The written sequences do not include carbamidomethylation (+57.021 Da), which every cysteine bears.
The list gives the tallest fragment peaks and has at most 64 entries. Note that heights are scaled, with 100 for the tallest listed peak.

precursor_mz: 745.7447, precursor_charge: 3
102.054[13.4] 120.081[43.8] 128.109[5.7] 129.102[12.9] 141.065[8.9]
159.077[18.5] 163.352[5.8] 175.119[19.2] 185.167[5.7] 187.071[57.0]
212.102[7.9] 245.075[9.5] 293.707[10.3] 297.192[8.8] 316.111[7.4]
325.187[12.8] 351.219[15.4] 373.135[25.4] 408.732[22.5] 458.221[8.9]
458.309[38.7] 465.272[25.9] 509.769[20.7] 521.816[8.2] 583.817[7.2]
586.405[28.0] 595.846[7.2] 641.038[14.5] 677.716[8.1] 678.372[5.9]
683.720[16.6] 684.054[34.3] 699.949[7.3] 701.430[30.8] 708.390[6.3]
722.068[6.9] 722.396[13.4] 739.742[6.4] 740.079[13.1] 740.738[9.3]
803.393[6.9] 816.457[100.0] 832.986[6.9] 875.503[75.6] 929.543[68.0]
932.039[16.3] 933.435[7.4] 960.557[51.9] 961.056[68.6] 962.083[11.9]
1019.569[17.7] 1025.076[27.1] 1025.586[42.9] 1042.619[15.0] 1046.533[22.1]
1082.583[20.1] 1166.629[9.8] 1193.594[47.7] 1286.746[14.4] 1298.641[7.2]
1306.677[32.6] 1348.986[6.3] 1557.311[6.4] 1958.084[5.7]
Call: ADEGISFRGLFIIDDKGILR, 0.99
Modified residues: none; Molecular formula: C101H163N27O30; Theoretical neutral mass: 2234.2059 Da; Error: +2.8 ppm; Taxon: Homo sapiens; Precursor neutral mass: 2234.212 Da; Order taken from the database: S6-G9, G17-L19
Fragment ions: 816.457 y7; 875.503 y15²⁺; 961.056 y17²⁺ isotope; 929.543 y8; 187.071 b2; 960.557 y17²⁺; 1193.594 b11; 120.081 imm. F; 1025.586 y18²⁺ isotope; 458.309 y4; 684.054 y18³⁺ isotope; 1306.677 b12; 701.430 y6; 586.405 y5; 1025.076 y18²⁺; 465.272 y8²⁺; 373.135 b4; 408.732 y7²⁺; 1046.533 b10; 1082.583 y19²⁺; 175.119 y1; 159.077 a2; 683.720 y18³⁺; 932.039 y16²⁺; 351.219 y6²⁺; 1042.619 y9; 102.054 imm. E; 722.396 y19³⁺ isotope; 740.079 prec-H2O³⁺ isotope; 293.707 y5²⁺; 245.075 int. DE; 458.221 b9-H2O²⁺; 521.816 y9²⁺; 933.435 b9; 316.111 b3; 722.068 y19³⁺; 739.742 prec-H2O³⁺

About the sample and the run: Origin (species): Homo sapiens. The peptides result from digestion with trypsin. Fragmentation type: HCD.